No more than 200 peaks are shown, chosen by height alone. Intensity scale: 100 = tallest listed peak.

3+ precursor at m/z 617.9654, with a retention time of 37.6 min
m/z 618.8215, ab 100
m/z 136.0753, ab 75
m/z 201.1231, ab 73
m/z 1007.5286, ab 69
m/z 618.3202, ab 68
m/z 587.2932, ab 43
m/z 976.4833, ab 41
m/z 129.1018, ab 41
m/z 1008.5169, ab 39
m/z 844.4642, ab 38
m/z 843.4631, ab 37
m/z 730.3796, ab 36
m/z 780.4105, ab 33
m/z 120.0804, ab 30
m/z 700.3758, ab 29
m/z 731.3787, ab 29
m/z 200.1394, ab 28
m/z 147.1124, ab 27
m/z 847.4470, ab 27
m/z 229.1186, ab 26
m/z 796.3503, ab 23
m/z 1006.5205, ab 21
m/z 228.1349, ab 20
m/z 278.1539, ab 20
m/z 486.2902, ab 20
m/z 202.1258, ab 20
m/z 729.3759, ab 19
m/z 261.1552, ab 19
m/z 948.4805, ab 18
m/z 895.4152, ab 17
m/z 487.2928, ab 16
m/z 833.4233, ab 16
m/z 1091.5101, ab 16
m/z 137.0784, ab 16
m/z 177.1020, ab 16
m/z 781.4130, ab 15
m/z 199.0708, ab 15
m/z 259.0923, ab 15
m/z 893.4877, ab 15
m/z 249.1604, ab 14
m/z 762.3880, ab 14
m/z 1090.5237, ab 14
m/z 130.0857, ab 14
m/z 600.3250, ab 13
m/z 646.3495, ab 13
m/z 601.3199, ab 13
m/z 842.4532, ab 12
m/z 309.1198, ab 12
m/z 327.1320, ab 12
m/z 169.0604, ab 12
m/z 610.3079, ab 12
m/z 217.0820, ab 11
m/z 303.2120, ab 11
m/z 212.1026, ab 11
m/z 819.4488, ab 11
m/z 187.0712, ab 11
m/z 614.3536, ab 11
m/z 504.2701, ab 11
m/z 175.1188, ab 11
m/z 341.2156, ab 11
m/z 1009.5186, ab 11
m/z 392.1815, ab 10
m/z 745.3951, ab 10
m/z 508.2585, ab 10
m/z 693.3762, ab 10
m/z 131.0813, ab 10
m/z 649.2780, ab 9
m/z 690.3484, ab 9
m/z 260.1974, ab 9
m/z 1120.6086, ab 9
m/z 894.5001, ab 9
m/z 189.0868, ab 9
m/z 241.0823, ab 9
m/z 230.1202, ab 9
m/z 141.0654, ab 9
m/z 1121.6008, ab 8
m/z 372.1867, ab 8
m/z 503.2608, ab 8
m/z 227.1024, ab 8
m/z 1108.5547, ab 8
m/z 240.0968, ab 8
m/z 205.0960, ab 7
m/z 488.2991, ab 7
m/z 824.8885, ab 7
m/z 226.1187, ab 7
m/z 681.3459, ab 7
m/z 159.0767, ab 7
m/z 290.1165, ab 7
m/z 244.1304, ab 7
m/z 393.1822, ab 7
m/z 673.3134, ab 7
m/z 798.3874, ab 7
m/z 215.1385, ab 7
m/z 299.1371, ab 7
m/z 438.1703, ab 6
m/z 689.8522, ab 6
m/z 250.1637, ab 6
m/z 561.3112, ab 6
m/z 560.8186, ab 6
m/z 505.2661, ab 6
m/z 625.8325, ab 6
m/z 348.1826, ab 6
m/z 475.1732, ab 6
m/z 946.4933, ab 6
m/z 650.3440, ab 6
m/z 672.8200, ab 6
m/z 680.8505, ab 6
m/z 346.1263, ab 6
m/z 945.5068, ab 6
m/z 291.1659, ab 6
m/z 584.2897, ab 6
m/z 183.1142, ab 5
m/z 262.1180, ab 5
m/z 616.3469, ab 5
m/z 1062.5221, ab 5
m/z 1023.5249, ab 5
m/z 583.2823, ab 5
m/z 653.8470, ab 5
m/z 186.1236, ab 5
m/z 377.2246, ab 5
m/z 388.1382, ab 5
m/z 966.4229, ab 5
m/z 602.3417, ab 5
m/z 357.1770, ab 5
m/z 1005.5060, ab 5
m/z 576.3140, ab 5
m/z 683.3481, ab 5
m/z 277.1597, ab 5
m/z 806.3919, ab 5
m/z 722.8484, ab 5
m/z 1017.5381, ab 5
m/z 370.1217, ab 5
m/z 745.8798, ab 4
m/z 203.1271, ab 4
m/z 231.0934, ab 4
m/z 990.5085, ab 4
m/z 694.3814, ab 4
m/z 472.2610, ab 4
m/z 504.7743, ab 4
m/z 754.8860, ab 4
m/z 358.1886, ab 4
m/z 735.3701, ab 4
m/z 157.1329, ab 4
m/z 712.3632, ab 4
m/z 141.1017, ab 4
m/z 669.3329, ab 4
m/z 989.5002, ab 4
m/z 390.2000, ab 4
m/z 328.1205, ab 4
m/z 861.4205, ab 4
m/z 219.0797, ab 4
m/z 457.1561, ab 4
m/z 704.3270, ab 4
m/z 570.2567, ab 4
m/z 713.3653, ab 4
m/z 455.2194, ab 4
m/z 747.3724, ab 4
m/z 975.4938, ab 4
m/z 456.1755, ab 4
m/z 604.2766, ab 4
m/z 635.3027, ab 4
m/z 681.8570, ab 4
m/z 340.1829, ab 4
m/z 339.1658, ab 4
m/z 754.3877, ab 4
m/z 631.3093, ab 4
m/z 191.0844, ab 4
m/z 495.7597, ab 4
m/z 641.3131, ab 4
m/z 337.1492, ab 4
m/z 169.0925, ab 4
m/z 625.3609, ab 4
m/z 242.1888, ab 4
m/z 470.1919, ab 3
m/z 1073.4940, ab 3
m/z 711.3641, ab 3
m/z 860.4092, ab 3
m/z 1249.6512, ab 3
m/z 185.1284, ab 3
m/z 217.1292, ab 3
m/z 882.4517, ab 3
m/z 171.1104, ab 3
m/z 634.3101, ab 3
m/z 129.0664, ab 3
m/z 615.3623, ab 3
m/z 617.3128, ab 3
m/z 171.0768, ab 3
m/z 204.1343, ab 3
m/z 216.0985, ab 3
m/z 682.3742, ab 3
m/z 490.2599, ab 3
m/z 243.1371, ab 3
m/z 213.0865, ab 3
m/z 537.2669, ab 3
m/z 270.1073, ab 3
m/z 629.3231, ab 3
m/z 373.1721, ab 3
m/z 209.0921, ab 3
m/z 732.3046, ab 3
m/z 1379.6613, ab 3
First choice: EGASEEEINLSK[Carbamidomethyl]MVMK
Confidence in the match: 0.90
Not ruled out: none
Formula: C76H130N20O29S2
Precursor mass error: -0.6 ppm
Explained intensity: 21%
Observed mass: 1850.874 Da
Order taken from the database: E1-G2, A3-S4
Peaks accounted for:
y1-H2O+ 129.10
y1-NH3+ 130.09
y1+ 147.11
a2+ 159.08
b2-H2O+ 169.06
b2+ 187.07
GAS internal 216.10
b3-H2O+ 240.10
y2+ 278.15
b4-H2O+ 327.13
EIN-H2O internal 339.17
INL internal 341.22
SEE internal 346.13
EIN internal 357.18
y3+ 377.22
b5-H2O+ 456.18
y8-NH3++ 495.76
SK[Carbamidomethyl]MV internal 503.26
y8++ 504.27
y8++ isotope 504.77
y4+ 508.26
y9++ 560.82
b12++ 672.82
y11-H2O++ 680.85
y11-NH3++ 681.35
y11++ 689.85
y11++ isotope 690.35
y5+ 693.38
y5+ isotope 694.38
y12++ 754.39
y12++ isotope 754.89
y6-H2O+ 762.39
y6+ 780.41
y6+ isotope 781.41
y14-NH3++ 824.89
y14++ 833.42
y7+ 893.49
y8-NH3+ 990.51
y8+ 1007.53
y9+ 1120.61
y10+ 1249.65

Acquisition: The biological source of the sample is Mus musculus. Conditions of this sample: material: liver; extract: carbamyl-lysine peptide immunoenrichment. The proteins had been digested by trypsin. The instrument in this experiment was Orbitrap Fusion Lumos; ions were fragmented by HCD.